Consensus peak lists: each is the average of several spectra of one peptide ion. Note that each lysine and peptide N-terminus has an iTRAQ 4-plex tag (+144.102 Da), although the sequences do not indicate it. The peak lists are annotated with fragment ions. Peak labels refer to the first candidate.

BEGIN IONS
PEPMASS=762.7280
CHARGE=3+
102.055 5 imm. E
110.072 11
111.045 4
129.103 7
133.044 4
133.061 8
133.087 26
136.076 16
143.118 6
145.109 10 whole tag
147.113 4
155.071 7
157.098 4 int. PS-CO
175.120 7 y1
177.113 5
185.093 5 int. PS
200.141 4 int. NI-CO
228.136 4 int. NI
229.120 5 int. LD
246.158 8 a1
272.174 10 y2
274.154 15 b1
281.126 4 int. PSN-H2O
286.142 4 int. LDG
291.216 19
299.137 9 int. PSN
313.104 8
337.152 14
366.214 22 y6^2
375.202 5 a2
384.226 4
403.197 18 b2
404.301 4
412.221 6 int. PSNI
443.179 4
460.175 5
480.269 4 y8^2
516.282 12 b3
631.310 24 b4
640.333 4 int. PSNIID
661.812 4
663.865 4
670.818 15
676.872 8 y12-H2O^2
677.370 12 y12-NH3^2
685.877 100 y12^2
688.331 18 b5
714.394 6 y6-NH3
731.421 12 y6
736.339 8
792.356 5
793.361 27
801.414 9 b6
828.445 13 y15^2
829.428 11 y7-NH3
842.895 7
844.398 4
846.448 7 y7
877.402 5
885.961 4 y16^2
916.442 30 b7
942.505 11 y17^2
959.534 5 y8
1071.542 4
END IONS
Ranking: {"EELDGIDPSNIIDTTTRPR": "firm, 99%"}
Modified residues: only the fixed ones | Chemical formula: C93[13C]3H160N27[15N]O36 | Theoretical neutral mass: 2285.1621 Da | Stretches of unproven order: P8-I11, T14-R17

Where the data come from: Organism(s): Plasmodium falciparum. Fragmentation type: HCD.